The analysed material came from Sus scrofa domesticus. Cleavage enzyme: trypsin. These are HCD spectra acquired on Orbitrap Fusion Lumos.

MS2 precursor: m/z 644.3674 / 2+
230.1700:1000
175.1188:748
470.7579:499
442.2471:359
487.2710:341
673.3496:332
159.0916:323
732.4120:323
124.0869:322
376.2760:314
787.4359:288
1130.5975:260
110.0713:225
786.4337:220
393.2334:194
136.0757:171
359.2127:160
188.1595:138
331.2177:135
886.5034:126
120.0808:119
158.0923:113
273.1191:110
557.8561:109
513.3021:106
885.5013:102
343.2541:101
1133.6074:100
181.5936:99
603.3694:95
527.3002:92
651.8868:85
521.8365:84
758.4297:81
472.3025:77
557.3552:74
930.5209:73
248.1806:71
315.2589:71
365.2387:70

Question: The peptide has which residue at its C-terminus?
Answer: Residue: arginine (R).

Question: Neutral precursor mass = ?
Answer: It comes to 1286.720 Da, via (m/z − 1.00728) × 2.

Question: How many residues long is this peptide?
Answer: 8 residues long.

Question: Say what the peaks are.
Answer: 175.1188: y1, 359.2127: b1, 487.2710: b2, 673.3496: b3, 786.4337: b4, 885.5013: b5, 158.0923: y1-NH3, 273.1191: y2-NH3, 331.2177: a1, 527.3002: int QWLV, 159.0916: Imm-W, 230.1700: cleaved tag

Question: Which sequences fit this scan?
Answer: (tmt)-EQWLVIDR
Assignment confidence: 99%

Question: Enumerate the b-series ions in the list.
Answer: b1, b2, b3, b4 and b5.